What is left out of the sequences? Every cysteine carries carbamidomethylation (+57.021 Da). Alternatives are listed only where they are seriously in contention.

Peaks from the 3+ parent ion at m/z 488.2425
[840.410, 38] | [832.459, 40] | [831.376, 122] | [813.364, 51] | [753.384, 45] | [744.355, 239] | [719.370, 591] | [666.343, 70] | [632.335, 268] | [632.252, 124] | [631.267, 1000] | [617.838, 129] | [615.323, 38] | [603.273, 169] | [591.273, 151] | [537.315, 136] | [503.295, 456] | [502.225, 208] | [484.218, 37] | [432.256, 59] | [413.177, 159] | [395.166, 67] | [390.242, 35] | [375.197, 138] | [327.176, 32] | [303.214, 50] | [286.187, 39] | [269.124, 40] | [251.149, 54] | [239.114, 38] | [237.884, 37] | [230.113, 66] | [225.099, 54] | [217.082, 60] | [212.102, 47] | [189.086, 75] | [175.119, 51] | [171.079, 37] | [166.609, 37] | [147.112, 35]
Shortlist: {"ERSEELSEAERK": "near certain, 99%"}
Modifications: none
Molecular formula: C58H99N19O25
Theoretical neutral mass: 1461.7059 Da
Precursor error: -0.2 ppm
Share of listed intensity explained: 69%
Cleavages seen: 8 of 11
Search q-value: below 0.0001
Organism: Homo sapiens
Measured neutral mass: 1461.706 Da
Order taken from the database: E1-E4
Peak identities: 147.112 = y1, 303.214 = y2, 432.256 = y3, 503.295 = y4, 632.335 = y5, 719.370 = y6, 832.459 = y7, 502.225 = b4, 631.267 = b5, 744.355 = b6, 831.376 = b7, 286.187 = y2-17, 269.124 = b2-17, 484.218 = b4-18, 813.364 = b7-18, 603.273 = a5, 189.086 = SE-28 internal, 217.082 = SE internal

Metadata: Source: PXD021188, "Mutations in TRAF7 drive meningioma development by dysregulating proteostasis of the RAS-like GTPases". The sample is from Homo sapiens. The study asks how loss of the E3 ubiquitin ligase TRAF7, mutated in meningioma, rewires the proteome of primary meningeal cells. These shotgun proteome runs likely compare TRAF7 knockdown (shTRAF7) with GFP control knockdown (shGFP), in triplicate. Experimental condition: material: primary meningeal cells; extract: tryptic digest, total proteome. Peptides were generated by digestion with trypsin. The data come from Q Exactive HF.